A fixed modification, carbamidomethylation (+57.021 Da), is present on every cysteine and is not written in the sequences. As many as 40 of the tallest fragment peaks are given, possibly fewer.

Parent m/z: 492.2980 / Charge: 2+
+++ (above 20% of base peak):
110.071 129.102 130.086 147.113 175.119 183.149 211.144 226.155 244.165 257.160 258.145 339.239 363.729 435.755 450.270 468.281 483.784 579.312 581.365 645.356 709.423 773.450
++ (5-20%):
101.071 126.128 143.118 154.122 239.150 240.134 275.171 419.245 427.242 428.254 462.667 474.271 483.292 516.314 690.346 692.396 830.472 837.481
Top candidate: EKQLLPQK 75%
Precursor neutral mass: 982.581 Da
Annotated peaks:
147.113: y1 +K
275.171: y2 +Q
363.729: y6++
258.145: b2 +EK
709.423: b6
837.481: b7 +Q
419.245: b7++
129.102: y1-H2O
130.086: y1-NH3
257.160: y2-H2O
468.281: y4-NH3
581.365: y5-NH3
240.134: b2-H2O
692.396: b6-NH3
483.292: precursor-H2O++
483.784: precursor-NH3++
101.071: immonium Q

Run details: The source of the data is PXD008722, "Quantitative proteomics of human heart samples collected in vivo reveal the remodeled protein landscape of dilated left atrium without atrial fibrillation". Taxon: Homo sapiens. The sample: material: right atrium biopsy; clinical group: mitral valve regurgitation; fraction: 2. Digestion enzyme: trypsin. MS instrument: Q Exactive | fragmentation: HCD.